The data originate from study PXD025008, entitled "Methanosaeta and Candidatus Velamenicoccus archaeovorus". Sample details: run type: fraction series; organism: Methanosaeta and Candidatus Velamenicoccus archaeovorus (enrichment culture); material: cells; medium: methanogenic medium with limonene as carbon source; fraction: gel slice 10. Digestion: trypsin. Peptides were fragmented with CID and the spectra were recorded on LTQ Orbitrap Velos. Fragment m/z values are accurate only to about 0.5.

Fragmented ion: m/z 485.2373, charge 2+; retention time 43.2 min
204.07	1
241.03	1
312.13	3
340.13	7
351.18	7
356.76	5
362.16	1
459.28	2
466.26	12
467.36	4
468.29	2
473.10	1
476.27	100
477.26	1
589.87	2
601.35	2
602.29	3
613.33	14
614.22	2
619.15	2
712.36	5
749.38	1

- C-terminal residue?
  Lysine, i.e. K.

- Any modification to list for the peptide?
  The answer is no.

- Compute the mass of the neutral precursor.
  It is 968.460 Da, since (m/z − 1.00728) × 2 gives that value.

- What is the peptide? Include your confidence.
  1) QEVFDFGK	very strong

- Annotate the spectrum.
  204.07 -> y2, 241.03 -> b2-NH3, 340.13 -> b3-NH3, 351.18 -> y3, 356.76 -> y6++, 466.26 -> y4, 467.36 -> y4 isotope, 476.27 -> p-H2O++, 601.35 -> b5-H2O, 602.29 -> b5-NH3, 613.33 -> y5, 614.22 -> y5 isotope, 619.15 -> b5, 712.36 -> y6

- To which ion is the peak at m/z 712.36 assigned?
  The ion y6 accounts for m/z 712.36: the last 6 residues (VFDFGK), charge 1+.

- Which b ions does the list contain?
  b5.

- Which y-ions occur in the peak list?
  y2, y3, y4, y5 and y6.